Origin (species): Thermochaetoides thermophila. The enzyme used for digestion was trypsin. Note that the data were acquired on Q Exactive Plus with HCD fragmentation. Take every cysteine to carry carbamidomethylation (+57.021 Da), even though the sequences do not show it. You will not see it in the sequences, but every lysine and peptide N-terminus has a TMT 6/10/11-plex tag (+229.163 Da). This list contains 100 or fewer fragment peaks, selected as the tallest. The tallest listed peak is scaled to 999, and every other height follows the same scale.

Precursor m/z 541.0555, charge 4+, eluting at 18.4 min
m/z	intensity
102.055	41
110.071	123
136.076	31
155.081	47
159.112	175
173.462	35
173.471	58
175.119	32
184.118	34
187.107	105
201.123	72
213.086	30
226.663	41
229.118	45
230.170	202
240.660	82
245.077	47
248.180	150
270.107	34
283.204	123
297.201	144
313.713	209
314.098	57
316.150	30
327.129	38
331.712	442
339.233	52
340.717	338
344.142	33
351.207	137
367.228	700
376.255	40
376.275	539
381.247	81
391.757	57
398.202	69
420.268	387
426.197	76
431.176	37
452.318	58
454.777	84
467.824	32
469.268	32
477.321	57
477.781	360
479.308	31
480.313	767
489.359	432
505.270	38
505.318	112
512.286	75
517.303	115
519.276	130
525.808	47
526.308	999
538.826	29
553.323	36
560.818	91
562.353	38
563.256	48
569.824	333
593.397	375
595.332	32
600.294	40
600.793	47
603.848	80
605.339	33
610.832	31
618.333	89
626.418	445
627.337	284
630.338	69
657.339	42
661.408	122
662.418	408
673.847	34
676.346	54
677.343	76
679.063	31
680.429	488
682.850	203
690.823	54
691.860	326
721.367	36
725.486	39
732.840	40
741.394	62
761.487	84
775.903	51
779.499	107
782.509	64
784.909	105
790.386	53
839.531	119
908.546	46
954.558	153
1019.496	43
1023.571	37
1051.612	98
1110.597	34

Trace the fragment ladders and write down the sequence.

A neutral mass of 2160.193 Da follows from the precursor at m/z 541.0555 with charge 4+.

Starting from water plus a proton (19.018), the y series reads from the C-terminus:
y1 376.275: +357.257 = K(+229.16)
y2 489.359: +113.084 = L/I
y3 626.418: +137.059 = H
y4 725.486: +99.068 = V
y5 782.509: +57.023 = G
y6 839.531: +57.022 = G
y7 954.558: +115.027 = perhaps D
y8 1051.612: +97.054 = P
Last y ion to MH+: 1109.59 = an open gap

With a proton (1.007) as the starting point, the b ladder from the N-terminus reads:
b1 367.228: +366.221 = H with the terminal +229.16
b2 480.313: +113.085 = L/I
b3 593.397: +113.084 = L/I
b4 680.429: +87.032 = S
b5 779.499: +99.070 = V
b6 908.546: +129.047 = E
b7 1023.571: +115.025 = D
b8 1110.597: +87.026 = S

From these steps alone: HLLSVEDSP[115.027 Da]GGVHLK. Leu and Ile weigh the same, so both are written L.

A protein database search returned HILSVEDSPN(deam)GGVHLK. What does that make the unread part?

115.027: N(deam), 115.027 by calculation
The peptide's calculated mass is 2160.194 Da.

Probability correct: 0.99
Fragment annotation: 376.275 (y1); 489.359 (y2); 626.418 (y3); 313.713 (y3++); 725.486 (y4); 782.509 (y5); 391.757 (y5++); 839.531 (y6); 420.268 (y6++); 954.558 (y7); 477.781 (y7++); 1051.612 (y8); 526.308 (y8++); 351.207 (y8+++); 569.824 (y9++); 627.337 (y10++); 691.860 (y11++); 741.394 (y12++); 784.909 (y13++); 367.228 (b1); 184.118 (b1++); 480.313 (b2); 240.660 (b2++); 593.397 (b3); 297.201 (b3++); 680.429 (b4); 340.717 (b4++); 779.499 (b5); 908.546 (b6); 454.777 (b6++); 1023.571 (b7); 512.286 (b7++); 1110.597 (b8); 469.268 (y7-NH3++); 560.818 (y9-H2O++); 618.333 (y10-H2O++); 682.850 (y11-H2O++); 775.903 (y13-H2O++); 662.418 (b4-H2O); 331.712 (b4-H2O++); 761.487 (b5-H2O); 381.247 (b5-H2O++); 339.233 (a1); 452.318 (a2); 159.112 (internal SV-CO); 187.107 (internal SV); 201.123 (internal LS); 213.086 (internal PN(deam)); 229.118 (internal VE); 245.077 (internal ED); 270.107 (internal PN(deam)G); 316.150 (internal SVE); 327.129 (internal PN(deam)GG); 344.142 (internal VED); 426.197 (internal PN(deam)GGV); 431.176 (internal SVED); 563.256 (internal PN(deam)GGVH); 102.055 (imm. E); 110.071 (imm. H); 230.170 (cleaved tag)